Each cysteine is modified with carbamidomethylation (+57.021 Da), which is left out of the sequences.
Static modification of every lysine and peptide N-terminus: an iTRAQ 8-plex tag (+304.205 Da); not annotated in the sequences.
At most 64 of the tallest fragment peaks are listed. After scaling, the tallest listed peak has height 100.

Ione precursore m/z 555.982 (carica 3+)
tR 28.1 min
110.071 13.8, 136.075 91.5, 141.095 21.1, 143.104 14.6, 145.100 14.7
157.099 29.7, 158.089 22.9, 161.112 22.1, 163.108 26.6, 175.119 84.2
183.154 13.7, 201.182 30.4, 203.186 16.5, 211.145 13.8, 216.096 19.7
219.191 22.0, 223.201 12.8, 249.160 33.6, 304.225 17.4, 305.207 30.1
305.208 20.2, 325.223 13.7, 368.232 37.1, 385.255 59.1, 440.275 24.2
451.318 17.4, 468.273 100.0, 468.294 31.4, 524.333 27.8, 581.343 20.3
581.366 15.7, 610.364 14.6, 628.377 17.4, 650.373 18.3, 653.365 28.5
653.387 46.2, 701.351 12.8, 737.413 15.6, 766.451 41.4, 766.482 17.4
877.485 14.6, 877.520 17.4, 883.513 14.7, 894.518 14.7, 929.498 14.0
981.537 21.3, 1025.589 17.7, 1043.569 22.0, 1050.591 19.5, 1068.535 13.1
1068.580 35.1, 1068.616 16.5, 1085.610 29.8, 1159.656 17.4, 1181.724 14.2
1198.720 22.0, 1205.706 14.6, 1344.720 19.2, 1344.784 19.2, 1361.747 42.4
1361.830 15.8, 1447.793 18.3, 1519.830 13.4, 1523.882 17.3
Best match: YISSQIERPIR [probable, 85%]
Modifications: only the fixed ones
Elemental formula: C67[13C]7H124N21[15N]O21
Theoretical neutral mass: 1664.9517 Da
Matched intensity: 45%
Bond coverage: 4 of 10
Protein: U5 small nuclear ribonucleoprotein 200 kDa helicase (SNRNP200, A0ABI7YFE0)
Protein positions: 1476-1486
Order taken from the database: S3-R8, P9-I10
Assignments: 175.119 [y1]; 385.255 [y3]; 1085.610 [y9]; 468.273 [b1]; 581.366 [b2]; 368.232 [y3-17]; 524.333 [y4-17]; 653.365 [y5-17]; 766.451 [y6-17]; 894.518 [y7-17]; 981.537 [y8-17]; 1068.580 [y9-17]; 650.373 [b3-18]; 737.413 [b4-18]; 1361.747 [b9-17]; 440.275 [a1]; 211.145 [internal PI]; 216.096 [internal SQ]; 136.075 [imm Y]

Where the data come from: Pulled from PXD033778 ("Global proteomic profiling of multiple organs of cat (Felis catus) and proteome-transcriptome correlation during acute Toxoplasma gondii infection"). The material is from Felis catus. Experimental condition: time: 7 days post-infection. Proteolysis: trypsin. Note that the instrument was TripleTOF 5600.